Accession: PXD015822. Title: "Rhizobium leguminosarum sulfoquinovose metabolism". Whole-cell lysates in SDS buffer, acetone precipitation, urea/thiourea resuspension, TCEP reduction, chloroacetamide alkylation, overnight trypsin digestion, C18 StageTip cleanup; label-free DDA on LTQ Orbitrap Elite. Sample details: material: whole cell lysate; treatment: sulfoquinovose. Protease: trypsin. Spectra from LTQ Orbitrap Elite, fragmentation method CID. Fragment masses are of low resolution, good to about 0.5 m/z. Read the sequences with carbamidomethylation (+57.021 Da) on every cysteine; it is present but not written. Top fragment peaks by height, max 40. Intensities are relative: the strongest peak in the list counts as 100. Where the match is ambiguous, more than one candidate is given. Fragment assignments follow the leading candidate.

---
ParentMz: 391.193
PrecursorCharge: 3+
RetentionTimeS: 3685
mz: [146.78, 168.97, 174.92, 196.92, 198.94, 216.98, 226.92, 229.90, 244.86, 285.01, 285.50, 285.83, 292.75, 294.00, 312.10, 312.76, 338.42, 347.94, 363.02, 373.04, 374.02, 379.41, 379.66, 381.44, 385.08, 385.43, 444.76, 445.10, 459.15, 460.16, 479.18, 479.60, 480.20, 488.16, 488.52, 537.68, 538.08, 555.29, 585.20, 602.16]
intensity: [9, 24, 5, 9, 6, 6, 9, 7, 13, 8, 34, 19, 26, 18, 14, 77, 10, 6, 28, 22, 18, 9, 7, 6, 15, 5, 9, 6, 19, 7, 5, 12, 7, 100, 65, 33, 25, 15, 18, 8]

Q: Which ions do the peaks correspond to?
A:
168.97 a2
174.92 y1
312.10 y2
385.43 prec-H2O 3+
444.76 y6 2+
459.15 y3
460.16 y3 M+1
479.18 y7-H2O 2+
488.16 y7 2+
537.68 y8 2+
585.20 b5

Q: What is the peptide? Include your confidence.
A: PVSWDQFHR, confident, 99%

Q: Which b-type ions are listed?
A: b5.

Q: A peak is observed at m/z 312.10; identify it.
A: The annotation at m/z 312.10 is y2, which stands for the last 2 residues (HR), charge 1+.